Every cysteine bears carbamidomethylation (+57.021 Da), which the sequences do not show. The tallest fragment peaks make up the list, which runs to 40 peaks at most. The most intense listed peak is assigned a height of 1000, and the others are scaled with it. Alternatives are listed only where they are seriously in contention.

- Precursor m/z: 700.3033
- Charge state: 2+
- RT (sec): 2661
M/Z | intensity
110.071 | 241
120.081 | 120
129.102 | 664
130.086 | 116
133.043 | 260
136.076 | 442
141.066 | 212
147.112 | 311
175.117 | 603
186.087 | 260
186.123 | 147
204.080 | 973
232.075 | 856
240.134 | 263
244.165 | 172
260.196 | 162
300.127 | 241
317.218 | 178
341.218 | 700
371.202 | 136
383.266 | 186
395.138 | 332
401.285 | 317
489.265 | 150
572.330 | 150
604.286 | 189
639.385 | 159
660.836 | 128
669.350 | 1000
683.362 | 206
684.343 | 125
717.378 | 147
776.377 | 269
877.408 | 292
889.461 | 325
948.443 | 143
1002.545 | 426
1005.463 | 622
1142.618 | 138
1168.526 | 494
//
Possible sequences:
  CAYGACIDNDLK, very high, 99%
Modifications: only the fixed ones; Molecular formula: C57H90N16O21S2; Matched intensity: 48%; Protein match: Uncharacterized protein (A0A7M7H737); Species: Nasonia vitripennis; Measured neutral mass: 1398.592 Da; Residues whose order the peaks leave open: C1-A2, N9-D10
Peak labels:
mz,ion
129.102,y1-H2O
130.086,y1-NH3
133.043,a1
136.076,immonium Y
147.112,y1
204.080,a2
232.075,b2
260.196,y2
395.138,b3
489.265,y4
604.286,y5
717.378,y6
877.408,y7
948.443,y8
1005.463,y9
1168.526,y10
Likely interfering peptide: GQNVLLTDNAEVK/2 at m/z 700.87, with b2 186.087, b3 300.127, y7 776.377, y8 889.461, y9 1002.545

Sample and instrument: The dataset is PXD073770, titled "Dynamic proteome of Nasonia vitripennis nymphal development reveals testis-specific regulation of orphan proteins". Taxon: Nasonia vitripennis. Digestion protease: trypsin. The spectra were recorded on Q Exactive HF.